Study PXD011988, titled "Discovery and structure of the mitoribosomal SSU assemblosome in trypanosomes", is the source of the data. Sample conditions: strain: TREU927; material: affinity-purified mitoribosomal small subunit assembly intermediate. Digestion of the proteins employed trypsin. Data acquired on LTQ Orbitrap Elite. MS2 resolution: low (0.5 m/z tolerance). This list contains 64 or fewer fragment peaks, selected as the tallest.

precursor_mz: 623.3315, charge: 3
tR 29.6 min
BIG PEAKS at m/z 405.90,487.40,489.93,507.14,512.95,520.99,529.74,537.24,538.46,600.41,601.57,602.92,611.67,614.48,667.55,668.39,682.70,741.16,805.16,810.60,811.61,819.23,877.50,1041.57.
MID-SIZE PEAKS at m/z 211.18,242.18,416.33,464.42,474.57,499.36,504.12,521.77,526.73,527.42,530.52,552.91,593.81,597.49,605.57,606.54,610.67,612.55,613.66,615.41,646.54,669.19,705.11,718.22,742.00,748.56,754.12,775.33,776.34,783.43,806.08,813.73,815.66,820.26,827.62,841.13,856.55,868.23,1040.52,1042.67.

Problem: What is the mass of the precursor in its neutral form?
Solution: Subtract 1.00728 from the m/z and multiply the result by 3: 1866.973 Da.

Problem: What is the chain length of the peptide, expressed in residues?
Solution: A total of 16 residues.

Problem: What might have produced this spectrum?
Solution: QMKFEEQHPLLAGALR
Confidence: 99%

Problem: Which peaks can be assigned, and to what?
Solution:
ion	m/z
b2-H2O	242.18
y8++	405.90
y4	416.33
y9++	474.57
y5	487.40
b8-H2O++	520.99
b8++	529.74
y14+++	537.24
y10++	538.46
y6	600.41
y6 M+1	601.57
y11++	602.92
y12++	667.55
y13++	741.16
b6-H2O	775.33
y14++	805.16
y8	810.60
y8 M+1	811.61

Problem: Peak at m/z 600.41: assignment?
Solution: The identity of the m/z 600.41 peak is y6: the last 6 residues (LAGALR), charge 1+.